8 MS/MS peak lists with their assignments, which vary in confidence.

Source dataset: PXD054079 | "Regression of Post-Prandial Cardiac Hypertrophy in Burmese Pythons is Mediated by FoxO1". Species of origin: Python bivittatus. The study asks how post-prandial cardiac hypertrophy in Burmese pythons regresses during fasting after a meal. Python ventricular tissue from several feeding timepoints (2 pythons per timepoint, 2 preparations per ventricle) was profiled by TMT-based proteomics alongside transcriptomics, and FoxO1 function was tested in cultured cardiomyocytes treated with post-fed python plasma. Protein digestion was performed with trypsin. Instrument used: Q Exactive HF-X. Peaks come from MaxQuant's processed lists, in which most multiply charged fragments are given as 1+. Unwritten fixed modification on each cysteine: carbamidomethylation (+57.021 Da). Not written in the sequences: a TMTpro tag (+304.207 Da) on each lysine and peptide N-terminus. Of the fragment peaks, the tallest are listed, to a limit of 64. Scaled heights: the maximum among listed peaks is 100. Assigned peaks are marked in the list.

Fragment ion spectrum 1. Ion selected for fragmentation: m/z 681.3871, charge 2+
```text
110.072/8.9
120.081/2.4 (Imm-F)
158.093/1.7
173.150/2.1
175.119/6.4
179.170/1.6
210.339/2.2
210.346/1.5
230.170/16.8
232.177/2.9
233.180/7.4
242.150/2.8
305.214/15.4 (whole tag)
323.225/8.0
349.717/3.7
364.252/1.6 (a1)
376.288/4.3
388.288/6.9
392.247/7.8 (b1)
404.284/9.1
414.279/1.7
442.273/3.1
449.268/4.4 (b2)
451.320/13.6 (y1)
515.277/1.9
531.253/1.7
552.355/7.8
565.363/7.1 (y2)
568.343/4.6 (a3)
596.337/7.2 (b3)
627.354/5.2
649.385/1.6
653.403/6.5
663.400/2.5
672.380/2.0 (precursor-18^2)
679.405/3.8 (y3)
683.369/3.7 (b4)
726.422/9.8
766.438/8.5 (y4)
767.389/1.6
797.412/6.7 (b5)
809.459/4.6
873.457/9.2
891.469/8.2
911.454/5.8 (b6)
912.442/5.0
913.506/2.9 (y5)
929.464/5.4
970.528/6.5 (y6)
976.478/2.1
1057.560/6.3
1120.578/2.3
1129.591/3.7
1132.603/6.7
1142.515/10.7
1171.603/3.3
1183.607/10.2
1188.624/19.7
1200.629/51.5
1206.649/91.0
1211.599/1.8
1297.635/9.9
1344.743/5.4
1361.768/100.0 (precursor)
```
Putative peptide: SGFSNNK [90%]

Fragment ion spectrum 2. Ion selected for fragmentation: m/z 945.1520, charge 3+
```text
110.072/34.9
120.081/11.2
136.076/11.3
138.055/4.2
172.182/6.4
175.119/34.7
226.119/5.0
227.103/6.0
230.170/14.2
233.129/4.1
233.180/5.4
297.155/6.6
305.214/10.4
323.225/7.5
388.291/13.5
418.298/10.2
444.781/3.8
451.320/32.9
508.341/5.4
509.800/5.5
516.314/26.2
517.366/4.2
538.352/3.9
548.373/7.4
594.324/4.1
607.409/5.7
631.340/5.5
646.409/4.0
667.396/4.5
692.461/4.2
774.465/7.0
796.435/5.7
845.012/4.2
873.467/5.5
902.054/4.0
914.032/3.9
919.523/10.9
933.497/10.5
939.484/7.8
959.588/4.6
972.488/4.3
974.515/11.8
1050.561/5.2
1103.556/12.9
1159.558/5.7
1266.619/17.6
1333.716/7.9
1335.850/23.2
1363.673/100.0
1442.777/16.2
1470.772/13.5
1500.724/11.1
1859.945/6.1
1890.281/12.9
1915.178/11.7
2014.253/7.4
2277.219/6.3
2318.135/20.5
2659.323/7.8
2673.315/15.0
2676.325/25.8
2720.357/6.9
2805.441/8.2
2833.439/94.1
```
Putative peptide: unknown

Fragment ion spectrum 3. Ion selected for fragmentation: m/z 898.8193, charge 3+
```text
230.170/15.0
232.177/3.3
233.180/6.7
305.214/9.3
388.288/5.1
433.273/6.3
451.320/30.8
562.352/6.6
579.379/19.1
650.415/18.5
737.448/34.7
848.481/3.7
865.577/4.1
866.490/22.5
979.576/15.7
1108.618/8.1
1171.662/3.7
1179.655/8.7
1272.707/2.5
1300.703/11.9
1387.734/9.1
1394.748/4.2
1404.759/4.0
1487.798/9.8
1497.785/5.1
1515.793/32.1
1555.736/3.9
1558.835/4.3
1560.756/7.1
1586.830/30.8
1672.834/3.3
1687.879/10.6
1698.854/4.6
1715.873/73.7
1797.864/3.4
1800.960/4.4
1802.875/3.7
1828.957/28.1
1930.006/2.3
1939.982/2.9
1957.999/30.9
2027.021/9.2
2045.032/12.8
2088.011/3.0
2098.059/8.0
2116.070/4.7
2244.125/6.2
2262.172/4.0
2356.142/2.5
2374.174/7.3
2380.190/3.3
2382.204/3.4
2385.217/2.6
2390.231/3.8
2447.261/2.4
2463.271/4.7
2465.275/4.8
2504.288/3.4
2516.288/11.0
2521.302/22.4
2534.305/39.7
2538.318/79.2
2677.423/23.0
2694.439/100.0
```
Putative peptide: unidentified

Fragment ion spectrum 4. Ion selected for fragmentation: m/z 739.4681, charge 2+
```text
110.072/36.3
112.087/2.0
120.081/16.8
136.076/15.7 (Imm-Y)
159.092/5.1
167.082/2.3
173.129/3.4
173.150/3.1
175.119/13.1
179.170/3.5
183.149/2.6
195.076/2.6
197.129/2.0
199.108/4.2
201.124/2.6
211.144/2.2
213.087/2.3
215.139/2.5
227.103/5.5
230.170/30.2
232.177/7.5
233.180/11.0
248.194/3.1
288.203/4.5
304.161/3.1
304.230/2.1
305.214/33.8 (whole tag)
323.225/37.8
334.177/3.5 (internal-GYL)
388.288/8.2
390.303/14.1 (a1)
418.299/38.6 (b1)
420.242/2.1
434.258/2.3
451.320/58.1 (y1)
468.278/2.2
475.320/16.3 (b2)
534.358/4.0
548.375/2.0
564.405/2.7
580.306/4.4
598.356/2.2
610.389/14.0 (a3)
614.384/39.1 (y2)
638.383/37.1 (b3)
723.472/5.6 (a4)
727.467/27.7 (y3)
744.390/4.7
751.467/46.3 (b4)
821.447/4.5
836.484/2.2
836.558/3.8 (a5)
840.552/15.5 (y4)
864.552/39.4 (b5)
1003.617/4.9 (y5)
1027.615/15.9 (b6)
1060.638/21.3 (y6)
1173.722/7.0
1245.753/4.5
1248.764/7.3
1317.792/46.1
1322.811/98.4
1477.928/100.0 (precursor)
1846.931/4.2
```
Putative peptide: LGYLLYK [45%]; IGYLLYK [45%]
These differ only by I and L, which have the same mass.

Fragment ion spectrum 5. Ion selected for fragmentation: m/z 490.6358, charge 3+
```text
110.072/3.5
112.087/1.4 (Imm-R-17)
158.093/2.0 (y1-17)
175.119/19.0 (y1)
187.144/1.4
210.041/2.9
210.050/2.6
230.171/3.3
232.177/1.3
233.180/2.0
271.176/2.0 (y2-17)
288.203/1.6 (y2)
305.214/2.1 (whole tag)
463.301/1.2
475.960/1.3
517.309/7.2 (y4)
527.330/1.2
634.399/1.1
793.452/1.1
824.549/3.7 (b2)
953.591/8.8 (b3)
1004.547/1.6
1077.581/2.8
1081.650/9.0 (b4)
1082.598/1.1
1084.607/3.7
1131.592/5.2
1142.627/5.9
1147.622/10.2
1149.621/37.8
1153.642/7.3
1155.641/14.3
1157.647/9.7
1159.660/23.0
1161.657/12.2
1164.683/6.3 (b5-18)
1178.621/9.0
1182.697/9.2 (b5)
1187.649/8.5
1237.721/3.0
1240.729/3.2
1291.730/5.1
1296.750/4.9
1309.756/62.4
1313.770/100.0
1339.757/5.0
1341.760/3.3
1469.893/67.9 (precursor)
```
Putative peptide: SKEQTIR [90%]

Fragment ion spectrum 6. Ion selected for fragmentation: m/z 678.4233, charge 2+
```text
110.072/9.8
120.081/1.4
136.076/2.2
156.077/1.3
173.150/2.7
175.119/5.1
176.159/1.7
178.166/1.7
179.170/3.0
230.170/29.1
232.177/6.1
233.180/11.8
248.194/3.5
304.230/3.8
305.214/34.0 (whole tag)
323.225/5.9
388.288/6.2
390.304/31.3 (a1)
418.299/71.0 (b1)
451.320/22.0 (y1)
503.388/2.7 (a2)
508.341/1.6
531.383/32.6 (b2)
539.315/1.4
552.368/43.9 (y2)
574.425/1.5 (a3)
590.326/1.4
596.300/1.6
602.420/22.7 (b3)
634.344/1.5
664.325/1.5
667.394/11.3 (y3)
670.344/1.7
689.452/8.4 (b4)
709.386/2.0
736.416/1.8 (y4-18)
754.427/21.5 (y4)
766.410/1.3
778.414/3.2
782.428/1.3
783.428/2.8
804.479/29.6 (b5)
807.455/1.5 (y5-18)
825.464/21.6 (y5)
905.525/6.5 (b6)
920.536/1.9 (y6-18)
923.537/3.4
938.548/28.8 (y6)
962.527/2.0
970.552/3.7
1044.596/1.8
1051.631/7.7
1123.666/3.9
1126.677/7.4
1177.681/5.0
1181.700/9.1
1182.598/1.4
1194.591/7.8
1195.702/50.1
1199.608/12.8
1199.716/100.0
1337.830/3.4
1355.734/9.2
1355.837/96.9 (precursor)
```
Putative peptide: ILASDTK [95%]

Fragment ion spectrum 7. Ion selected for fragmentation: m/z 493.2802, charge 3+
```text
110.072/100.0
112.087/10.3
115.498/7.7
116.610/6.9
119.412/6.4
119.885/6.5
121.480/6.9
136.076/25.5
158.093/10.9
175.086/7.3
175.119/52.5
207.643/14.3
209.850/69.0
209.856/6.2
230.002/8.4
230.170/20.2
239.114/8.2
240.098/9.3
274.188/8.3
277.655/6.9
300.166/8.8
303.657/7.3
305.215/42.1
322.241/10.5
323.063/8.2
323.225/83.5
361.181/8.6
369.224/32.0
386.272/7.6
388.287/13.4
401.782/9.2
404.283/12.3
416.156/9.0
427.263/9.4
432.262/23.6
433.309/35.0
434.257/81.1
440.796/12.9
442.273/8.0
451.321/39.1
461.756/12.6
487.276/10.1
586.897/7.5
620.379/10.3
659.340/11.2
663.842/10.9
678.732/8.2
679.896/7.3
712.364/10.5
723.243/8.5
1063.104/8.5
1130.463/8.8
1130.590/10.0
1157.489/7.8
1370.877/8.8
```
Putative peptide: not identified

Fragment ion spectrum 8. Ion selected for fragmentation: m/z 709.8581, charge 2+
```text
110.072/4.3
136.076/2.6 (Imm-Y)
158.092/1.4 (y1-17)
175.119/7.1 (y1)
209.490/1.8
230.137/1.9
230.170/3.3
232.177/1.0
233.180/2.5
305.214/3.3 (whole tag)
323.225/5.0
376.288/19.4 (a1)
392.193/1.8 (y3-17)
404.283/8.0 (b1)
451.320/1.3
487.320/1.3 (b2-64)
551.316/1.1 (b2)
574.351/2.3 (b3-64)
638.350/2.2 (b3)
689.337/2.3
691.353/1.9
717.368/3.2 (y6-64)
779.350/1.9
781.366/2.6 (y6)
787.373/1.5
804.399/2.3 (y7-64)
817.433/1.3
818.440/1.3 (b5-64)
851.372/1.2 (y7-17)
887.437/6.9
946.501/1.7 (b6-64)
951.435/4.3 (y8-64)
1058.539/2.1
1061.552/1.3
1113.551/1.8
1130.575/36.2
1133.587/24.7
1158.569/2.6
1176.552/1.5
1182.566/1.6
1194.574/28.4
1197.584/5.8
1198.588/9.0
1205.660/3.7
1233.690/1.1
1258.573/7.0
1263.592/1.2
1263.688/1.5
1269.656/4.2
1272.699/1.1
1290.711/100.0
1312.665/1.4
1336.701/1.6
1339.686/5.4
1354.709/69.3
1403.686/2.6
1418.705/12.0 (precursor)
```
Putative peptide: VM[Oxidation]SPM[Oxidation]QYAR [80%]